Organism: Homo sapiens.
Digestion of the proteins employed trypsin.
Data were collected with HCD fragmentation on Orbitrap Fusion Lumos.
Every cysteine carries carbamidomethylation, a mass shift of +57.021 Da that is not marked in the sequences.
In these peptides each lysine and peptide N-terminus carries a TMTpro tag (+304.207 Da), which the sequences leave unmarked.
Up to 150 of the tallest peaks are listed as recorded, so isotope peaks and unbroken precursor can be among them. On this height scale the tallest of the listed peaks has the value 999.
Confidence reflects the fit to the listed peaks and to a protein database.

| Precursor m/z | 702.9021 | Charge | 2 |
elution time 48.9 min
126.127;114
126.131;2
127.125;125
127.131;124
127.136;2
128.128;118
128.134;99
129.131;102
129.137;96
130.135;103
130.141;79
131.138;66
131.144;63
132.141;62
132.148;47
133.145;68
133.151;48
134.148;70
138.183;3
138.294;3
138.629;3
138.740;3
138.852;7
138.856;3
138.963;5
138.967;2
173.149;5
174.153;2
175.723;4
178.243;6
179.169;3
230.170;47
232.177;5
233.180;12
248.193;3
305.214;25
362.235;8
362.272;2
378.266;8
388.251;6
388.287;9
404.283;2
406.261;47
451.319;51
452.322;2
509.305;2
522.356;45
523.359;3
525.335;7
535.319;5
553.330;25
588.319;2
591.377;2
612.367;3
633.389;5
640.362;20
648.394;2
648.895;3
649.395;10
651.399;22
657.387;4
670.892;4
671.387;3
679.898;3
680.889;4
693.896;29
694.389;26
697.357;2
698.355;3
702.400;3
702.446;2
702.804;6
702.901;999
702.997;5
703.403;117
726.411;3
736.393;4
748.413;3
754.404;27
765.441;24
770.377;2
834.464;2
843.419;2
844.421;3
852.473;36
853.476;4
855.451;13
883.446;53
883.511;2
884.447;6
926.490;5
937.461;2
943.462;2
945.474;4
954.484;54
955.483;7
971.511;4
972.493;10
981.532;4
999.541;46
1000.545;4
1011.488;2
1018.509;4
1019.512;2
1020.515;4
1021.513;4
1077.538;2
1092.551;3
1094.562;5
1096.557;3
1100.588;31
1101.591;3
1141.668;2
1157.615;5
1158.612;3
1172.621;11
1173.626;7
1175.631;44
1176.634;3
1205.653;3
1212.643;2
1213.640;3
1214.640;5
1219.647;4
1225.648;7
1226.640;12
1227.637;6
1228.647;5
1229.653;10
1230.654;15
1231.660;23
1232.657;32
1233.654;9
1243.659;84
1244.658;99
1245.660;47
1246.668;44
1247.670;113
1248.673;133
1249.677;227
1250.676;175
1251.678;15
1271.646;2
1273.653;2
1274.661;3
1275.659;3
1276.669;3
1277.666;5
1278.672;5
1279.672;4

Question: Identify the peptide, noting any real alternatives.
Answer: TFSNEAK
Confidence: very high

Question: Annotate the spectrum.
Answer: p++ (702.901) | reporter (127.125) | reporter (127.131) | reporter (128.128) | p++ M+1 (703.403) | reporter (126.127) | reporter (130.135) | reporter (129.131) | reporter (128.134) | reporter (129.137) | reporter (130.141) | reporter (134.148) | reporter (133.145) | reporter (131.138) | reporter (131.144) | reporter (132.141) | b6 (954.484) | b5 (883.446) | y1 (451.319) | reporter (133.151) | reporter (132.148) | b1 (406.261) | y6 (999.541) | y2 (522.356) | y5 (852.473) | p-H2O++ (693.896) | b4 (754.404) | p-NH3++ (694.389) | b2 (553.330) | intact tag (305.214) | y4 (765.441) | y3 (651.399) | b3 (640.362) | a5 (855.451) | a1 (378.266) | a2 (525.335) | b6 M+1 (955.483) | b5 M+1 (884.447) | b2-H2O (535.319) | y3-H2O (633.389) | a6 (926.490) | y6 M+1 (1000.545) | b4-H2O (736.393) | y6-H2O (981.532) | y5 M+1 (853.476) | y4-NH3 (748.413) | y2 M+1 (523.359) | a3 (612.367) | a4 (726.411) | y1 M+1 (452.322) | reporter (127.136) | b6-NH3 (937.461) | y5-H2O (834.464) | reporter (126.131)

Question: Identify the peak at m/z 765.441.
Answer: m/z: 765.441 | Ion: y4 | Description: the last 4 residues (NEAK), charge 1+